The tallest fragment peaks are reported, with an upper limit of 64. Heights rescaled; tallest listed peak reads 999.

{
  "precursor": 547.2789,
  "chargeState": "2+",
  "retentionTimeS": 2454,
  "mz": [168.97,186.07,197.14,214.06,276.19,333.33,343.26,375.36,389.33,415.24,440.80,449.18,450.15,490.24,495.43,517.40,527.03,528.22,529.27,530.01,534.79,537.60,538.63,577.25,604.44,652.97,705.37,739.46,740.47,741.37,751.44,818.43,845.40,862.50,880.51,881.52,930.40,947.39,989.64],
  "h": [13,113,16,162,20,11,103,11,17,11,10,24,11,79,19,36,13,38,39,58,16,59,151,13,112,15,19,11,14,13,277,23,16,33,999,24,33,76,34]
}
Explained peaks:
mz,ion
186.07,a2
197.14,b2-NH3
214.06,b2
276.19,y2
343.26,b3
389.33,y3
490.24,b4
517.40,y4
538.63,precursor-H2O(2+)
604.44,y5
705.37,b6
751.44,y6
818.43,b7
862.50,y7-H2O
880.51,y7
881.52,y7 13C
930.40,b8-NH3
947.39,b8
Peptide: NVEFSQLEK
How sure: high
Not ruled out: none
PTMs: none
Elemental formula: C48H76N12O17
Monoisotopic mass: 1092.5451 Da
Share of listed intensity explained: 84%
Backbone bonds with an ion: 7 of 8
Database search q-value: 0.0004
Neutral mass: 1092.543 Da
Order taken from the database: N1-V2

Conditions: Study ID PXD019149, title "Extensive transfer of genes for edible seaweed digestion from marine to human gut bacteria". Source species: Bacteroides thetaiotaomicron. Recorded for this sample: strain: 3731. Digestion was done with trypsin. How were the spectra acquired? On LTQ Orbitrap Classic, using CID. The fragment scans are low resolution (about ±0.5 m/z).